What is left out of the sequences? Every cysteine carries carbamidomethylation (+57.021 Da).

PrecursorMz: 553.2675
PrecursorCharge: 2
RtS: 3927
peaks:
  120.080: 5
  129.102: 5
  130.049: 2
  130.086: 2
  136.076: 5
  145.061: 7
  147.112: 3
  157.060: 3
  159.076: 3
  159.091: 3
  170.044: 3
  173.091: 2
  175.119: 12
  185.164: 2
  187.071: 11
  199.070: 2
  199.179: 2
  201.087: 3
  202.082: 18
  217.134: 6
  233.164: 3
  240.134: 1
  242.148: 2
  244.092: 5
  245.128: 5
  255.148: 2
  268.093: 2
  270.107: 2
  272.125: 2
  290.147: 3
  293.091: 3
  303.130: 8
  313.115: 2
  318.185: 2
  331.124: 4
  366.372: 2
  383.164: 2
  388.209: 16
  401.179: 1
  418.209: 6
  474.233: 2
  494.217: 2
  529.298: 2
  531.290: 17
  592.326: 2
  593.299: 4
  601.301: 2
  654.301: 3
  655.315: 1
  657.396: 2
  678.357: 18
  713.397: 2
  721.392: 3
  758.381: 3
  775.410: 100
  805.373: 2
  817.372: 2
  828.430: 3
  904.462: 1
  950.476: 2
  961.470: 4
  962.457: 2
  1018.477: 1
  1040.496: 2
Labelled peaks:
m/z 120.08: imm(F)
m/z 145.06: b2
m/z 159.08: internal GE-CO
m/z 175.12: y1
m/z 187.07: internal GE
m/z 202.08: b3
m/z 217.13: internal PF-CO
m/z 242.15: internal LQ
m/z 244.09: internal QD
m/z 245.13: internal PF
m/z 290.15: y2
m/z 303.13: a4
m/z 313.12: b4-H2O
m/z 331.12: b4
m/z 388.21: y6(2+)
m/z 401.18: y3-NH3
m/z 418.21: y3
m/z 531.29: y4
m/z 601.30: internal PFLQD
m/z 678.36: y5
m/z 758.38: y6-NH3
m/z 775.41: y6
m/z 904.46: y7
m/z 961.47: y8
Call: SGGEPFLQDR - very high, 99%
Monoisotopic mass: 1104.5200 Da | Precursor error: +0.4 ppm | Bond coverage: 8 of 9 | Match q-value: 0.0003

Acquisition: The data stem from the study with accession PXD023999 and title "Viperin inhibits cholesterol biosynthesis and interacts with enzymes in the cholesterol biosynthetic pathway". Sample: Homo sapiens. Conditions of this sample: strain: HEK293T; material: cells; genotype: 3x-FLAG-viperin overexpression; treatment: anti-FLAG pull-down; extract: anti-FLAG immunoprecipitation. Digest: trypsin. MS instrument: Orbitrap Fusion | fragmentation: HCD.